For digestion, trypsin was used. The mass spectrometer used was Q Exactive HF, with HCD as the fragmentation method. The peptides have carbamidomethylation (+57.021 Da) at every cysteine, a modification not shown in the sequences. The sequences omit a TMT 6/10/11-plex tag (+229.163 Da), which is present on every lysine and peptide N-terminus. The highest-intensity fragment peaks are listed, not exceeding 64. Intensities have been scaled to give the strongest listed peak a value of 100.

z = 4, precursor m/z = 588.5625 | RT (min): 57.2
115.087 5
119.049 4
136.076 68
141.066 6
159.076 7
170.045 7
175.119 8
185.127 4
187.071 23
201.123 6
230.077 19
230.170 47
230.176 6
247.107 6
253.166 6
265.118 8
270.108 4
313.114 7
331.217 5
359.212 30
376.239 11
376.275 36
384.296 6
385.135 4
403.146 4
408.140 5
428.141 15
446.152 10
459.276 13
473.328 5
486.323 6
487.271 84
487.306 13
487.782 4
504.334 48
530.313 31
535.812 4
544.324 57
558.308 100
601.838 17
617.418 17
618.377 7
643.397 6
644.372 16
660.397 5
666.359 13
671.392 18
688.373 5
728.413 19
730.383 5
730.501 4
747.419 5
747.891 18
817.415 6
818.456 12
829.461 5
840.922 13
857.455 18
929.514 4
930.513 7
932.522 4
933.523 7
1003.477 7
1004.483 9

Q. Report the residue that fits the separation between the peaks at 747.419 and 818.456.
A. Taking the difference yields 71.037, in agreement with alanine (A), residue mass 71.037.

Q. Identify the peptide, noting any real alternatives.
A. EQAIGEYEDLRAENQK (very strong, 99%)

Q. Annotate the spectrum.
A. 136.076 -> immonium Y | 159.076 -> int(GE-CO) | 185.127 -> int(AI) | 187.071 -> int(GE) | 230.170 -> intact tag | 331.217 -> a1 | 359.212 -> b1 | 376.275 -> y1 | 408.140 -> int(YED) | 459.276 -> a2 | 486.323 -> y2-H2O | 487.271 -> b2 | 487.306 -> y2-NH3 | 487.782 -> y6++ | 504.334 -> y2 | 530.313 -> a3 | 535.812 -> y7-NH3++ | 544.324 -> y7++ | 558.308 -> b3 | 601.838 -> y8++ | 618.377 -> y3 | 643.397 -> a4 | 666.359 -> y9++ | 671.392 -> b4 | 728.413 -> b5 | 747.419 -> y4 | 747.891 -> y10++ | 818.456 -> y5 | 829.461 -> a6 | 840.922 -> y12++ | 857.455 -> b6

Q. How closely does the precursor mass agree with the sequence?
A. The m/z calculates to 588.5615, so the error is +1.6 ppm.

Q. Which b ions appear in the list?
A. b1, b2, b3, b4, b5 and b6.

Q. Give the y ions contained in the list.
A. y1, y2, y3, y4, y5, y6, y7, y8, y9, y10 and y12.

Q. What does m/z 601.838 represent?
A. Peak at m/z 601.838, assigned y8++: the last 8 residues (DLRAENQK), charge 2+.